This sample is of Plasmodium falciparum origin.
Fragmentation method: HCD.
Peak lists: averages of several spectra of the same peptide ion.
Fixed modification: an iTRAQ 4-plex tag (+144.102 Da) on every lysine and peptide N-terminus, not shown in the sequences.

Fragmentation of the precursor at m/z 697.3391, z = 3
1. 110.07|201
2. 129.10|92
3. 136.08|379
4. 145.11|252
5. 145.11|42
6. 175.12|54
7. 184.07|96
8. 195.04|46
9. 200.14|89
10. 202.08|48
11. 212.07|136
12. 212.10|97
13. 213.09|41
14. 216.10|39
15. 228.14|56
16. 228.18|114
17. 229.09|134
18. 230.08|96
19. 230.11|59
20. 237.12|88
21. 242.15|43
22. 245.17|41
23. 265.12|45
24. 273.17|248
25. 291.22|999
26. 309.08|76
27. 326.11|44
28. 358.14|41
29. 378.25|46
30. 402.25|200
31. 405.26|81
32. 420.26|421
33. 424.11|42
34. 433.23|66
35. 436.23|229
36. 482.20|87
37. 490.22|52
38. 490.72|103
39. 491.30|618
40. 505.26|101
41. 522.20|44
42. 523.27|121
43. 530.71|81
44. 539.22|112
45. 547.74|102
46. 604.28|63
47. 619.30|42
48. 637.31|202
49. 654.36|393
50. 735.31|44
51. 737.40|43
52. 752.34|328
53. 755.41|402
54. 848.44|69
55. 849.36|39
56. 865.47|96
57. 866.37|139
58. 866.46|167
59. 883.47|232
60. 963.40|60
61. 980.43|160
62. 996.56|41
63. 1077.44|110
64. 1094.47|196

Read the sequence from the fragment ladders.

Charge 3+ and m/z 697.3391 put the neutral mass of the precursor at 2088.995 Da.

Series: y; read from: C-terminus; start: water plus a proton (19.018):
y1 291.22: +272.20 = K(+144.10)
y2 420.26: +129.04 = E
y3 491.30: +71.04 = A
y4 654.36: +163.06 = Y
y5 755.41: +101.05 = T
y6 883.47: +128.06 = Q
y7 996.56: +113.09 = L/I
Last y ion to MH+: 1093.44 = a gap of unknown composition

b series, read from the N-terminus, beginning at a proton (1.007):
b1 273.17: +272.16 = Q with the terminal +144.10
b2 436.23: +163.06 = Y
b3 523.27: +87.04 = S
b4 637.31: +114.04 = N
b5 752.34: +115.03 = D
b7 980.43: +228.09 = a gap consistent with M + P, or N + N
b8 1094.47: +114.04 = N

These steps get as far as QYSND[gap 228.09]NLQTYAEK, leaving the gaps open. L = Leu or Ile.

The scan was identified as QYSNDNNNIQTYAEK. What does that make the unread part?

The gap of 228.09 is NN, calculated 228.086.
Peptide mass: 2088.996 Da (calculated).

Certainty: 99%
Ions assigned: 136.08 -> immonium Y, 145.11 -> intact tag, 184.07 -> internal-SN-H2O, 200.14 -> internal-NI-CO, 202.08 -> internal-SN, 212.10 -> internal-QT-H2O, 228.14 -> internal-NI, 229.09 -> internal-NN, 230.08 -> internal-ND, 230.11 -> internal-QT, 237.12 -> internal-TY-CO, 242.15 -> internal-IQ, 245.17 -> a1, 265.12 -> internal-TY, 273.17 -> b1, 291.22 -> y1, 402.25 -> y2-H2O, 420.26 -> y2, 433.23 -> y6-H2O 2+, 436.23 -> b2, 491.30 -> y3, 505.26 -> b3-H2O, 523.27 -> b3, 619.30 -> b4-H2O, 637.31 -> b4, 654.36 -> y4, 735.31 -> b5-NH3, 737.40 -> y5-H2O, 752.34 -> b5, 755.41 -> y5, 849.36 -> b6-NH3, 865.47 -> y6-H2O, 883.47 -> y6, 963.40 -> b7-NH3, 980.43 -> b7, 996.56 -> y7, 1077.44 -> b8-NH3, 1094.47 -> b8